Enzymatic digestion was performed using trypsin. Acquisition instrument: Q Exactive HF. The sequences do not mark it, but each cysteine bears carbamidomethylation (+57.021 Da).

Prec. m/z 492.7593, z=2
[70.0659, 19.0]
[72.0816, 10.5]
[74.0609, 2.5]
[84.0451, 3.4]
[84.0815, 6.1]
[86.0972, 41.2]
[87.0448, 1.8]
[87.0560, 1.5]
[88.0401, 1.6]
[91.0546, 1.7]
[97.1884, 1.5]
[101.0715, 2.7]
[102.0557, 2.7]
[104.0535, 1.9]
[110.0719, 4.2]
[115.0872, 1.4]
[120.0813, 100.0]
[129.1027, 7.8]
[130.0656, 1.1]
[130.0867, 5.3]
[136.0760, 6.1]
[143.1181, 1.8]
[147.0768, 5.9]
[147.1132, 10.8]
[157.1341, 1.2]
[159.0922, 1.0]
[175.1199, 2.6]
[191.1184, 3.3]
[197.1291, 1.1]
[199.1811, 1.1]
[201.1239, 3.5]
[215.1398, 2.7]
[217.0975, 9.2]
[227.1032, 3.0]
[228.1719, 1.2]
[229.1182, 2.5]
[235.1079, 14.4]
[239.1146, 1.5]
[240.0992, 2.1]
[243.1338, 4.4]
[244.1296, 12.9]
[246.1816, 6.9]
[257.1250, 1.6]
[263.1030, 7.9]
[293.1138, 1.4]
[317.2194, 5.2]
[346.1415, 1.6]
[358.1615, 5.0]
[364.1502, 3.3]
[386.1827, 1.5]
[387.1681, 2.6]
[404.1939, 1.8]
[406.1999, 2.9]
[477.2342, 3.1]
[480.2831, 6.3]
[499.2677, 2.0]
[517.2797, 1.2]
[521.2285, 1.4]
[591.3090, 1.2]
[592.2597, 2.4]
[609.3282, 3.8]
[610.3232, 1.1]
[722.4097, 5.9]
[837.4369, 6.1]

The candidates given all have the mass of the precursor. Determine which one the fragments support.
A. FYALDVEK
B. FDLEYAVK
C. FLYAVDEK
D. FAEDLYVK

(B)
Count the b and y ions that match: 2 for A, 8 for B, 2 for C and 3 for D.

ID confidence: 0.99
Ion assignments: imm. V = 72.0816; imm. E-H2O = 84.0451; imm. K-NH3 = 84.0815; imm. L/I = 86.0972; imm. D = 88.0401; imm. E = 102.0557; imm. F = 120.0813; y1-H2O = 129.1027; y1-NH3 = 130.0867; imm. Y = 136.0760; y1 = 147.1132; int(DL-CO) = 201.1239; int(LE-CO) = 215.1398; y2-H2O = 228.1719; int(DL) = 229.1182; a2 = 235.1079; int(LE) = 243.1338; y2 = 246.1816; b2 = 263.1030; int(EY) = 293.1138; y3 = 317.2194; int(EYA-H2O) = 346.1415; int(DLE) = 358.1615; int(EYA) = 364.1502; int(LEY) = 406.1999; int(LEYA) = 477.2342; y4 = 480.2831; int(DLEY) = 521.2285; y5-H2O = 591.3090; y5 = 609.3282; y6 = 722.4097; y7 = 837.4369